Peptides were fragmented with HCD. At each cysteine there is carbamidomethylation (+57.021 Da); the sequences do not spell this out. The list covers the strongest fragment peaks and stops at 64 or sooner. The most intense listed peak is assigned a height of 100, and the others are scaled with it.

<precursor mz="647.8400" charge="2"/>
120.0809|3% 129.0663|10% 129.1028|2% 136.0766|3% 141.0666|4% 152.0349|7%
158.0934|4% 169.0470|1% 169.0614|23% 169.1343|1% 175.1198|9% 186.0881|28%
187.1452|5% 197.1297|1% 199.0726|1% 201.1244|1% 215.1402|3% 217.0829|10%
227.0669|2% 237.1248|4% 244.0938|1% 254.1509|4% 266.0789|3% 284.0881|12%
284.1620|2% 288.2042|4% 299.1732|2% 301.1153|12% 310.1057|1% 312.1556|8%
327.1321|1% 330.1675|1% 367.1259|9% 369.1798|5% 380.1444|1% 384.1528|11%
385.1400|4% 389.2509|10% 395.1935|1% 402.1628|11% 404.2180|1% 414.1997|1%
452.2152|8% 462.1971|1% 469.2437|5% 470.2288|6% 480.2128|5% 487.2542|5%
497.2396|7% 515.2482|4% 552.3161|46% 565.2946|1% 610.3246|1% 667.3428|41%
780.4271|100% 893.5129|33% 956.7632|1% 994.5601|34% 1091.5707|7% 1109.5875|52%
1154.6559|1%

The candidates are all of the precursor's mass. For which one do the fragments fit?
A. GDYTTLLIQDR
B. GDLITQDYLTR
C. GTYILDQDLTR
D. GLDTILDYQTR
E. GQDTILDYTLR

Option E.

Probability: 99%
Identified fragments: 175.1198 y1 +R; 288.2042 y2 +L; 389.2509 y3 +T; 552.3161 y4 +Y; 667.3428 y5 +D; 780.4271 y6 +L; 893.5129 y7 +I; 994.5601 y8 +T; 1109.5875 y9 +D; 186.0881 b2 +GQ; 301.1153 b3 +D; 402.1628 b4 +T; 515.2482 b5 +I; 1091.5707 y9-H2O; 169.0614 b2-NH3; 284.0881 b3-NH3; 384.1528 b4-H2O; 385.1400 b4-NH3; 497.2396 b5-H2O; 610.3246 b6-H2O; 158.0934 a2; 487.2542 a5; 187.1452 int(TI-CO); 197.1297 int(TI-H2O); 199.0726 int(DT-H2O); 215.1402 int(TI); 217.0829 int(DT); 244.0938 int(QD); 312.1556 int(DTI-H2O); 330.1675 int(DTI); 380.1444 int(DYT); 136.0766 Y immonium